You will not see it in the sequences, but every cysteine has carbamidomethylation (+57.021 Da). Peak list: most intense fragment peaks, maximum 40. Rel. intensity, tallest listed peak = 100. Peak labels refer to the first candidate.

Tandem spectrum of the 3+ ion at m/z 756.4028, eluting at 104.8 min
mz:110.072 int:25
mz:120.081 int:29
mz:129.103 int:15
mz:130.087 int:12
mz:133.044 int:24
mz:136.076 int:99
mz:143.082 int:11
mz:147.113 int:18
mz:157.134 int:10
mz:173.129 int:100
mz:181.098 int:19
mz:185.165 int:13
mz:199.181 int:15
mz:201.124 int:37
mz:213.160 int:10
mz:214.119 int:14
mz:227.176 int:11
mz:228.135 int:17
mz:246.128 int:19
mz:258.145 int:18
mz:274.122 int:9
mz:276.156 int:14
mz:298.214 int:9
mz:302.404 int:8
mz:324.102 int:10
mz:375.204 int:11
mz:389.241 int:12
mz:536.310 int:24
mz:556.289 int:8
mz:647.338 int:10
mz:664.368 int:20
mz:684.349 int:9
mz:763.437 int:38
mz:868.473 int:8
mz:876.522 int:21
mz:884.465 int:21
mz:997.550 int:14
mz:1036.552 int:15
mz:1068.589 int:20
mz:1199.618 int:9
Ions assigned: 147.113 -> y1 +K; 276.156 -> y2 +E; 389.241 -> y3 +L; 536.310 -> y4 +F; 664.368 -> y5 +Q; 763.437 -> y6 +V; 876.522 -> y7 +I; 1036.552 -> y8 +C; 1199.618 -> y9 +Y; 201.124 -> b2 +SL; 884.465 -> b8; 997.550 -> b9 +L; 1068.589 -> b10 +A; 129.103 -> y1-H2O; 130.087 -> y1-NH3; 258.145 -> y2-H2O; 647.338 -> y5-NH3; 173.129 -> a2; 185.165 -> internal IV-CO; 213.160 -> internal IV; 228.135 -> internal VQ; 246.128 -> internal CI-CO; 274.122 -> internal CI; 324.102 -> internal YC; 375.204 -> internal VQF; 110.072 -> Imm-H; 120.081 -> Imm-F; 133.044 -> Imm-C(cam); 136.076 -> Imm-Y
Proposed peptides:
1. SLSLFHAQLAYCIVQFLEK 99%
Modifications: only the fixed ones
Monoisotopic mass: 2266.1820 Da
Mass error: +2.0 ppm
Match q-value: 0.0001
Protein: Serine/threonine-protein phosphatase 2A 56 kDa regulatory subunit epsilon isoform (PPP2R5E, Q16537)
Location: 276-294
Precursor neutral mass: 2266.187 Da
Order taken from the database: S1-L2, S3-Q8

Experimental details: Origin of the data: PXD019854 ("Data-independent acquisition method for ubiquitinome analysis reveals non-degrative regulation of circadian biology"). Sample: Homo sapiens. Sample conditions: strain: U2OS; material: cells; treatment: MG132 (proteasome inhibitor); dose: 10 µM; time: 4 h; medium: DMEM with 10% fetal bovine serum; extract: diGly (K-ε-GG) antibody enrichment; fraction: pool P1. The sample was digested using trypsin. The fragmentation method was HCD, and the measurements were made on Q Exactive.